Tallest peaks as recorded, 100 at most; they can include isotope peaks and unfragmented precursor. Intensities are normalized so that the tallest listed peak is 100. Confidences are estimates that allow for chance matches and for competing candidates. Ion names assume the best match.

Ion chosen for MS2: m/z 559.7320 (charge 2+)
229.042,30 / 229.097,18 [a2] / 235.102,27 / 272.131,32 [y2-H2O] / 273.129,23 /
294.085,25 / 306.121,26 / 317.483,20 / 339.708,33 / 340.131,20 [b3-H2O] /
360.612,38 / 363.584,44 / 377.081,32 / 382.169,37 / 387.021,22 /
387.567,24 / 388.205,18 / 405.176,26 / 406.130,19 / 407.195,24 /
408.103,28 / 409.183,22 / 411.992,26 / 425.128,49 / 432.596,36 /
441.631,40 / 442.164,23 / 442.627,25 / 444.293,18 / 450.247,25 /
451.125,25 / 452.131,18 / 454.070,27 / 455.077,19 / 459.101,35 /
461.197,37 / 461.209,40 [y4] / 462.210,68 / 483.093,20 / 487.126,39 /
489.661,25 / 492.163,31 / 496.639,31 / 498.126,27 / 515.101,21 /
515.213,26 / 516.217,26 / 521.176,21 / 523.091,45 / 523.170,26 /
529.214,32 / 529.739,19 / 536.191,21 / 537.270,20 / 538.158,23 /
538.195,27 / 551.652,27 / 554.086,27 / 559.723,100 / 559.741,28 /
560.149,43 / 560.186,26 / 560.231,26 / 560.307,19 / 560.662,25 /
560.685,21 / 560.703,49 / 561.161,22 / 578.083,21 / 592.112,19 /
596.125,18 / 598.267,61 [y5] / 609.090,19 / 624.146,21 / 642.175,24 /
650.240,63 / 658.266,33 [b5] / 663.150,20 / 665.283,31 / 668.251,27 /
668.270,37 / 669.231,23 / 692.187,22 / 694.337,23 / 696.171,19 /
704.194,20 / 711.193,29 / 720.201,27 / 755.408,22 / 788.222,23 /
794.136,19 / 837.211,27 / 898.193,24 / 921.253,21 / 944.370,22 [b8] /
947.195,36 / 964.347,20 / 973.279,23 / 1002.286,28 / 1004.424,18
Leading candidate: C(+39.99)LTYHGNDR
Match probability: 0.40

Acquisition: Protease for the digest: trypsin. MS/MS acquired on timsTOF Pro.